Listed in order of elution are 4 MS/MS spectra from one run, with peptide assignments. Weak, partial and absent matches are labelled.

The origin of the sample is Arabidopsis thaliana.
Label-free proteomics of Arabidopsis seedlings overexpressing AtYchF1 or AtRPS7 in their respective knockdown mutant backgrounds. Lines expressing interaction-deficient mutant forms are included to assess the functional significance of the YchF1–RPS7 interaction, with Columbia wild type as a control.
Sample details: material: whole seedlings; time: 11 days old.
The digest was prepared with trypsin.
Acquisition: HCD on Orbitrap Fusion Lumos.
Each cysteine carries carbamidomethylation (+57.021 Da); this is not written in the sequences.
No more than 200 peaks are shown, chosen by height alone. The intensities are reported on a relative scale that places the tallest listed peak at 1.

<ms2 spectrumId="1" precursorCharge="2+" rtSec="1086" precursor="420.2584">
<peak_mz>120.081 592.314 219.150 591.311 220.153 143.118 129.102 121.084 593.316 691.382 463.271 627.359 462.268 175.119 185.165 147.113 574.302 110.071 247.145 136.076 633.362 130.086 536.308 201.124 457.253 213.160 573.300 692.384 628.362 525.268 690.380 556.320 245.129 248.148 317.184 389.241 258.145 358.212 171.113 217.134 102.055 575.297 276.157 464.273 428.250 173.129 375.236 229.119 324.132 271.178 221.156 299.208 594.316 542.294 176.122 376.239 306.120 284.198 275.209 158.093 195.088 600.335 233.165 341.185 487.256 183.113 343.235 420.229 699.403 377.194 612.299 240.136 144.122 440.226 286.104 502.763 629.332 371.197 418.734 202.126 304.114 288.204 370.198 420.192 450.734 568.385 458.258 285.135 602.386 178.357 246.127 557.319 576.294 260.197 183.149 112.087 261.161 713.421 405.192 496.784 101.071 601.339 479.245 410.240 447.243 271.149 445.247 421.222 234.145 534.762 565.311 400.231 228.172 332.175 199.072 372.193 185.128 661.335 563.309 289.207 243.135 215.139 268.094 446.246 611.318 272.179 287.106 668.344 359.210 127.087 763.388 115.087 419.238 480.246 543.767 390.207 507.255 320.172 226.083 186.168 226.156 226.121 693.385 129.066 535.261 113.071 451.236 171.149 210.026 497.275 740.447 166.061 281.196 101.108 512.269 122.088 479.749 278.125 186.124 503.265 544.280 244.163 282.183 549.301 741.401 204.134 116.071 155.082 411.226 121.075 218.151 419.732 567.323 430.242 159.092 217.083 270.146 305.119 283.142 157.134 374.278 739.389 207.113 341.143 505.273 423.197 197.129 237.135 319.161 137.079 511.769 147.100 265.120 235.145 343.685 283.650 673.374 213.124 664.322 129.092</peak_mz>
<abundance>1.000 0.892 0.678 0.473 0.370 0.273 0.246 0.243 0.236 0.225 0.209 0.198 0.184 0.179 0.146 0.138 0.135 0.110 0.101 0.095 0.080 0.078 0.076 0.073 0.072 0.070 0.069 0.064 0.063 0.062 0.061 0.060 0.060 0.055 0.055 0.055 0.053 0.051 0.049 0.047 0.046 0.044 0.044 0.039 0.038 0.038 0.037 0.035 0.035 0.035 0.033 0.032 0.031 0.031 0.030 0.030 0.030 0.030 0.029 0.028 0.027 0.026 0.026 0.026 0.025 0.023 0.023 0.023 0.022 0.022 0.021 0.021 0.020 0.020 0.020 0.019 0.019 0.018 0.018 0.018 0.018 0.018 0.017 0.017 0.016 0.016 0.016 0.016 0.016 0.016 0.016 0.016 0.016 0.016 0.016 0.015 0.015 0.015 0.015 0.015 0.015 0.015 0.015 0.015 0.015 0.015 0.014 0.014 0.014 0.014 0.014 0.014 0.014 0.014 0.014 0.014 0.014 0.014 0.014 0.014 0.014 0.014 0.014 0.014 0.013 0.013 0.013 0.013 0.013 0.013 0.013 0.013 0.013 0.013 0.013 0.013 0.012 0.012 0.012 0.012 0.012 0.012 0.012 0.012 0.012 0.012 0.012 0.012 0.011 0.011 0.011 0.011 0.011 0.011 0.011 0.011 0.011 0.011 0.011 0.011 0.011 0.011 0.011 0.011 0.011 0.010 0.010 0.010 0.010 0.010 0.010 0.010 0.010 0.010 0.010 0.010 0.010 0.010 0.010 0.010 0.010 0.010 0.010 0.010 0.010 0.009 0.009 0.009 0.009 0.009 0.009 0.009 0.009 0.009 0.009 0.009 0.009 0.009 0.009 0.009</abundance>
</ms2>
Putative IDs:
#1 VIAVGPGAR (high, 90%)
Chemical formula: C37H66N12O10
Monoisotopic mass: 838.5025 Da
Precursor error: -0.3 ppm
Interpreted peaks:
112.087  imm(R-NH3)
158.093  y1-NH3
175.119  y1
176.122  y1 13C
185.165  a2
186.168  a2 13C
213.160  b2
284.198  b3
400.231  y4
440.226  y5-NH3
457.253  y5
458.258  y5 13C
556.320  y6
557.319  y6 13C
627.359  y7
628.362  y7 13C
740.447  y8
Probably co-isolated: KAVENSPFLEK (3+), giving y1 147.113, y2 276.157, b3 299.208, y3 389.241, b4 428.250, y4 536.308, b5 542.294, y5 633.362

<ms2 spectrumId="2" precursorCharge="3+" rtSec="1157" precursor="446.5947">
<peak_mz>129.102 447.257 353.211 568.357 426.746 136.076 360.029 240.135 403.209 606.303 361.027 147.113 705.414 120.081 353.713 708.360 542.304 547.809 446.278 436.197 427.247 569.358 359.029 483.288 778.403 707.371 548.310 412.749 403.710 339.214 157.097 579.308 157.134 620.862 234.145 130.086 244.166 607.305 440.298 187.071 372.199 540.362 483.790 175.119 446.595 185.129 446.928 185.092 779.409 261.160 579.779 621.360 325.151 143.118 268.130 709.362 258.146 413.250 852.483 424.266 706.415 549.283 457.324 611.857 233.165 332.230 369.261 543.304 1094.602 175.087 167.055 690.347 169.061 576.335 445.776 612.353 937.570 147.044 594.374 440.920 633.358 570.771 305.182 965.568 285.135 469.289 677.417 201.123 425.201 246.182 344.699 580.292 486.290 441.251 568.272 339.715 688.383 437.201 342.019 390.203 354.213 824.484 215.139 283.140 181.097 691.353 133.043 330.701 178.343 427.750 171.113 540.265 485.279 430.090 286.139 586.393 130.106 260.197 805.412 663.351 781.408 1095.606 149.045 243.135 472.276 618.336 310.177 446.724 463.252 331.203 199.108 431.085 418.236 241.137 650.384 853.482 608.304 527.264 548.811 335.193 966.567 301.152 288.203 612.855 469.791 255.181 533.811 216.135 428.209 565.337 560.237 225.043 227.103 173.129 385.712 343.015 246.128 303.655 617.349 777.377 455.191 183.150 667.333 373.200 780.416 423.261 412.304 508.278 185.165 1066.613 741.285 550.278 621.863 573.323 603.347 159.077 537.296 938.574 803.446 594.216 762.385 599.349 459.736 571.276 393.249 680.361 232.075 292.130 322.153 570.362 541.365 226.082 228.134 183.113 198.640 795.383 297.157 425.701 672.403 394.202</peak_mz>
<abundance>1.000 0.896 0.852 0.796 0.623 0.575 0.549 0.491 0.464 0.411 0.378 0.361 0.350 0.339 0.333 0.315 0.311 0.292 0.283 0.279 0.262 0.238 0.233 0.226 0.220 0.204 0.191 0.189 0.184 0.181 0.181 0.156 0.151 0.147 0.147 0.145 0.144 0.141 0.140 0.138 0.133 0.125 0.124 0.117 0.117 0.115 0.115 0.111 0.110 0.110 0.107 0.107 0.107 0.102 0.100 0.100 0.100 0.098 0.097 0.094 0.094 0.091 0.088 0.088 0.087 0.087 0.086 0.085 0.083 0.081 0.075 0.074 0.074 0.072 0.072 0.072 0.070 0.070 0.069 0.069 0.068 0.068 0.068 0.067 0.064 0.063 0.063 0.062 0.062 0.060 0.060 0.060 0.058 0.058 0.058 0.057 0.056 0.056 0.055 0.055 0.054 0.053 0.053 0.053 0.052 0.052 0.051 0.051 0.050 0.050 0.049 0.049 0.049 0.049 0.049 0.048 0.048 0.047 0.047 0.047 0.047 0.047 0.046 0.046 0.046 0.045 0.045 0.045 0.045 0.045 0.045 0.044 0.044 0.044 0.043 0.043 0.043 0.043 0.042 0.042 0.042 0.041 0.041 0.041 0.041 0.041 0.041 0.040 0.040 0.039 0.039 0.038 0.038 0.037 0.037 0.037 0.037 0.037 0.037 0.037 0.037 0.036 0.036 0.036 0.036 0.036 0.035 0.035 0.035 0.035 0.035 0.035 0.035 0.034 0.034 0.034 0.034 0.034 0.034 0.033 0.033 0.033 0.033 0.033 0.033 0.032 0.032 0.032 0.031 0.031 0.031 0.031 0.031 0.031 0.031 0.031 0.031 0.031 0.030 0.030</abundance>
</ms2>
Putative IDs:
#1 RIVAQHFLEKP (very high, 99%)
Chemical formula: C62H100N18O15
Monoisotopic mass: 1336.7616 Da
Precursor error: +0.5 ppm
Interpreted peaks:
120.081  imm(F)
244.166  y2
344.699  b6-NH3 2+
353.211  b6 2+
353.713  b6 2+ 13C
354.213  b6 2+ 13C2
369.261  b3
385.712  y6 2+
390.203  int. FLE
412.304  a4
418.236  b7-NH3 2+
426.746  b7 2+
427.247  b7 2+ 13C
427.750  b7 2+ 13C2
440.298  b4
440.920  precursor-NH3 3+
441.251  precursor-NH3 3+ 13C
446.595  precursor 3+
446.928  precursor 3+ 13C
483.288  b8 2+
483.790  b8 2+ 13C
486.290  y4
527.264  int. HFLE
540.362  a5
541.365  a5 13C
547.809  b9 2+
548.310  b9 2+ 13C
548.811  b9 2+ 13C2
568.357  b5
569.358  b5 13C
570.362  b5 13C2
603.347  b10-NH3 2+
611.857  b10 2+
612.353  b10 2+ 13C
612.855  b10 2+ 13C2
633.358  y5
677.417  a6
688.383  b6-NH3
705.414  b6
706.415  b6 13C
824.484  a7
852.483  b7
853.482  b7 13C
937.570  a8
938.574  a8 13C
965.568  b8
966.567  b8 13C
1066.613  a9
1094.602  b9
1095.606  b9 13C

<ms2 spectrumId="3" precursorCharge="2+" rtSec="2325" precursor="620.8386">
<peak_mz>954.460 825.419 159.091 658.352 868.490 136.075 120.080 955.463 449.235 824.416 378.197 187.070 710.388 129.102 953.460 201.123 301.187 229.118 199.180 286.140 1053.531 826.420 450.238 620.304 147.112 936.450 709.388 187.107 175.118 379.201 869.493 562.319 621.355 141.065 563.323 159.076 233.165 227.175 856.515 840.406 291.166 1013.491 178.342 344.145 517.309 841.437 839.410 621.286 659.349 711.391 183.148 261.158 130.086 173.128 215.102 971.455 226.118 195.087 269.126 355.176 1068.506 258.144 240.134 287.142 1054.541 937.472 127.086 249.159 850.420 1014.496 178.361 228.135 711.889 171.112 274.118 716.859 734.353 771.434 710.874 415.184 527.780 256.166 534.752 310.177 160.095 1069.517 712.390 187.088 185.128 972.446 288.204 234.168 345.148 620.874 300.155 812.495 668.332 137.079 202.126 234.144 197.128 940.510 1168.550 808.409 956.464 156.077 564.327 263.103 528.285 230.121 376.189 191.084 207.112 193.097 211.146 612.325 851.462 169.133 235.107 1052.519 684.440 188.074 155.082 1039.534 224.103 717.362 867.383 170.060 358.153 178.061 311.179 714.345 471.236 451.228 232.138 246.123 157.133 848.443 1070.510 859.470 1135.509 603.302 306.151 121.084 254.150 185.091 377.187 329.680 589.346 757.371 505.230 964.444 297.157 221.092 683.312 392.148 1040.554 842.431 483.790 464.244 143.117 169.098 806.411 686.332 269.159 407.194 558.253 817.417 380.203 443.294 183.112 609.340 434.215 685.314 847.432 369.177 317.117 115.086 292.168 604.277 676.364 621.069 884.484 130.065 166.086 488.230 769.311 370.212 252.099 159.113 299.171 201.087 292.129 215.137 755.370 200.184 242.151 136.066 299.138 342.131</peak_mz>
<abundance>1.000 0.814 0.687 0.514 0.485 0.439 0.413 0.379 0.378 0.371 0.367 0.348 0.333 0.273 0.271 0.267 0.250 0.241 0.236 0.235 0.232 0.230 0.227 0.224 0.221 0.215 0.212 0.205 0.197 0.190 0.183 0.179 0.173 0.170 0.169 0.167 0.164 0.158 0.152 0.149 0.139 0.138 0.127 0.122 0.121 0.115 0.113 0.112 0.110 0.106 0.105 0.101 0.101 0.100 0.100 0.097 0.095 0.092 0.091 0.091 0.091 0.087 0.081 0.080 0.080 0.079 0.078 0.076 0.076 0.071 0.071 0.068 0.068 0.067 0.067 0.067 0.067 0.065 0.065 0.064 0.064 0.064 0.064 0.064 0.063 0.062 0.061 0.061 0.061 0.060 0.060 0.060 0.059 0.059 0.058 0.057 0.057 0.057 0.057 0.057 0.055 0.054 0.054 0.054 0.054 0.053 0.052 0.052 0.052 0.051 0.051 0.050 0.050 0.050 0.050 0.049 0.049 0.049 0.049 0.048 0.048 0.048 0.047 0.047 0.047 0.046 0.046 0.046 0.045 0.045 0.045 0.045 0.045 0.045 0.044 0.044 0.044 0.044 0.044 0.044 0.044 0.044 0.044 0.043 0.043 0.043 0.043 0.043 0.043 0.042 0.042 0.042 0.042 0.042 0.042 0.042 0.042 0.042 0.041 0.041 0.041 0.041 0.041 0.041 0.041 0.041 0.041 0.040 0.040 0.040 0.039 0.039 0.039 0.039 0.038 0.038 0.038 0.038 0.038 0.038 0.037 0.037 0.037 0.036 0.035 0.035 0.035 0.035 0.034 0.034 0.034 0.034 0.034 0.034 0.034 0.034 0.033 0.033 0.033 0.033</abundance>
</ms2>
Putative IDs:
#1 VSWPLPSNVNK (very high, 99%)
Chemical formula: C57H89N15O16
Monoisotopic mass: 1239.6612 Da
Precursor error: +1.2 ppm
Interpreted peaks:
129.102  y1-H2O
130.086  y1-NH3
147.112  y1
159.091  imm(W)
159.113  a2
160.095  imm(W) 13C
169.098  b2-H2O
187.107  b2
261.158  y2
329.680  y6 2+
355.176  b3-H2O
527.780  y9 2+
528.285  y9 2+ 13C
612.325  precursor-NH3 2+
658.352  y6
659.349  y6 13C
771.434  y7
851.462  y8-NH3
868.490  y8
869.493  y8 13C
Probably co-isolated: ADVEDFLASGSK (2+), giving b2 187.070, y2 234.144, b3 286.140, y3 291.166, y4 378.197, b4 415.184, y5 449.235, y6 562.319, y7 709.388, y8 824.416, y9 953.460, y10 1052.519

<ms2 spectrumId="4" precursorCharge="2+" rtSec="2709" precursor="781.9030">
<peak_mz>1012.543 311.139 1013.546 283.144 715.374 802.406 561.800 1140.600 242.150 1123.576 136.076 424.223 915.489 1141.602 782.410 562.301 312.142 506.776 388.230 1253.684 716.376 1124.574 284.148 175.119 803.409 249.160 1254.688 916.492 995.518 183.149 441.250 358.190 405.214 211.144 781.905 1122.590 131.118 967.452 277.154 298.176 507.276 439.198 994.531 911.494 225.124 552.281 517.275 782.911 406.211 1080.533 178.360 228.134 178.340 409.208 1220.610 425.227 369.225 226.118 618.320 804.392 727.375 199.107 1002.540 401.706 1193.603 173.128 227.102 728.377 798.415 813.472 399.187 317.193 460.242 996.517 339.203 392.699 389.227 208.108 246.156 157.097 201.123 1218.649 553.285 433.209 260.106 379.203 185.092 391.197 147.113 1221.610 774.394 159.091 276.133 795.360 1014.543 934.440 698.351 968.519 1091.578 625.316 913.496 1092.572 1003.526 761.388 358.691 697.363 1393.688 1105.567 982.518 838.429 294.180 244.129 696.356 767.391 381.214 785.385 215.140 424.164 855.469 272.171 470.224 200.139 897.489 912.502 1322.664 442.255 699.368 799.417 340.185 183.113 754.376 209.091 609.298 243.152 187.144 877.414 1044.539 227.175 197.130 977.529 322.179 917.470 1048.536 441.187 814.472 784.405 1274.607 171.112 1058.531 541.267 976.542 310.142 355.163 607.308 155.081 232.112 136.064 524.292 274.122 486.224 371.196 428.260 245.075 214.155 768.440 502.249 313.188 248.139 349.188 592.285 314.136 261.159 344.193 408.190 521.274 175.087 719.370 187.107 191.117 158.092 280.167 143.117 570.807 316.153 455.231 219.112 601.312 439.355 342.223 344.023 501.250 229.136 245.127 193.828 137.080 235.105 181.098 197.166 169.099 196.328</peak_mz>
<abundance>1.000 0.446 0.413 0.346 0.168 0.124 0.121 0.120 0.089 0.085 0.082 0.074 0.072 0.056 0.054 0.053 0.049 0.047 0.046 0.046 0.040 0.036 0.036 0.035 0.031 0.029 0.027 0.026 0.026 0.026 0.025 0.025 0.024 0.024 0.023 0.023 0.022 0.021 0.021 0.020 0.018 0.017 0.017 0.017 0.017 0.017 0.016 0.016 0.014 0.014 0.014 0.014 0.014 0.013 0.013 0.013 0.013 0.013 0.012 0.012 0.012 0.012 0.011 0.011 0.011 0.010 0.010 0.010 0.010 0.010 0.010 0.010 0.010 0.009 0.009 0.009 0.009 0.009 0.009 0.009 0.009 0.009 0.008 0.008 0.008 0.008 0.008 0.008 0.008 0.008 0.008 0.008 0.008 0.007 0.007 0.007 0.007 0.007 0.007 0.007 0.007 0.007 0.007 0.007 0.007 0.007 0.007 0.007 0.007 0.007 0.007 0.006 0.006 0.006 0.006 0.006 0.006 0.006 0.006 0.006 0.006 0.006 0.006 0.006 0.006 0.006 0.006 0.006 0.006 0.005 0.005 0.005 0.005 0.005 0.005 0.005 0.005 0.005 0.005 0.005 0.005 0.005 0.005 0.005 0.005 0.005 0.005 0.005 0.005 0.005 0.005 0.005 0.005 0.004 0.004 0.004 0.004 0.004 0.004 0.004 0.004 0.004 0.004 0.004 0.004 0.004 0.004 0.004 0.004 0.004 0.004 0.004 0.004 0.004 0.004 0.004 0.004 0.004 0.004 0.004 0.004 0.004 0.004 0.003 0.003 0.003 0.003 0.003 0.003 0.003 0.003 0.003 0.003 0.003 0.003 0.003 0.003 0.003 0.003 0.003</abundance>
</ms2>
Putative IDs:
#1 VGSVEDYGAFIHLR (low, 60%)
Interpreted peaks:
136.076  imm(Y)
137.080  imm(Y) 13C
157.097  b2
158.092  y1-NH3
175.119  y1
226.118  b3-H2O
244.129  b3
781.905  precursor 2+
813.472  y7
814.472  y7 13C
976.542  y8
1091.578  y9
1092.572  y9 13C
1220.610  y10
1221.610  y10 13C
Probably co-isolated: FYIQPLSPTEAAAR (2+), giving y2 246.156, b2 311.139, y3 317.193, y4 388.230, b3 424.223, y5 517.275, b4 552.281, y6 618.320, y7 715.374, y8 802.406, y9 915.489, y10 1012.543, y11 1140.600, y12 1253.684